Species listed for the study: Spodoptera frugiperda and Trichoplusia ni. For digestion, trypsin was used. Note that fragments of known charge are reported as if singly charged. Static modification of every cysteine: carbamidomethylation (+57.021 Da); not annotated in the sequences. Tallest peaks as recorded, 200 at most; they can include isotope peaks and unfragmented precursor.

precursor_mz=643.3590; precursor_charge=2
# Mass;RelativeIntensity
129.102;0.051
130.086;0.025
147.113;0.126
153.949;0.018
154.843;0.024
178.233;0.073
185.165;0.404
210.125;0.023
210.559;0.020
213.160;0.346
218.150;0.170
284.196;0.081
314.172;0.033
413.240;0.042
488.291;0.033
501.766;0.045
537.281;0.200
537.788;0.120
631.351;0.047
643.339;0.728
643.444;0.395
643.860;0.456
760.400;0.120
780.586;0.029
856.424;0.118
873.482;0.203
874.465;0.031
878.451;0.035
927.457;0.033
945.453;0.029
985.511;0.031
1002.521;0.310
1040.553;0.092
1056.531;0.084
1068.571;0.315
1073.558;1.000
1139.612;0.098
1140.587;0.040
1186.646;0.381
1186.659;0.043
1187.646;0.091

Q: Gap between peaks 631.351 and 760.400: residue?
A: Here the gap is 129.049, a match for glutamate (E) with its residue mass of 129.043.

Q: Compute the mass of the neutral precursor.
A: Applying (m/z − 1.00728) × 2 yields 1284.703 Da.

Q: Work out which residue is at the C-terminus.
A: Lysine, K.

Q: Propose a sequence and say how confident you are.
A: VLAEIERQEAK 0.99

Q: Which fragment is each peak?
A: y1-H2O (129.102), y1-NH3 (130.086), y1 (147.113), a2 (185.165), b2 (213.160), y2 (218.150), b3 (284.196), internal LAE (314.172), b4 (413.240), y8^2 (501.766), y9^2 (537.281), y5 (631.351), y6 (760.400), y7 (873.482), y8 (1002.521), y9-NH3 (1056.531), b9 (1068.571), y9 (1073.558), b10 (1139.612), y10 (1186.646), y10 isotope (1187.646)

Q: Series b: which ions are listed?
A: b2, b3, b4, b9 and b10.

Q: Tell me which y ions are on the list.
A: y1, y2, y5, y6, y7, y8, y9 and y10.

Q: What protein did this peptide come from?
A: Kelch domain-containing protein 4 (LOC113492962, A0A7E5VE23, Trichoplusia ni), residues 43 to 53.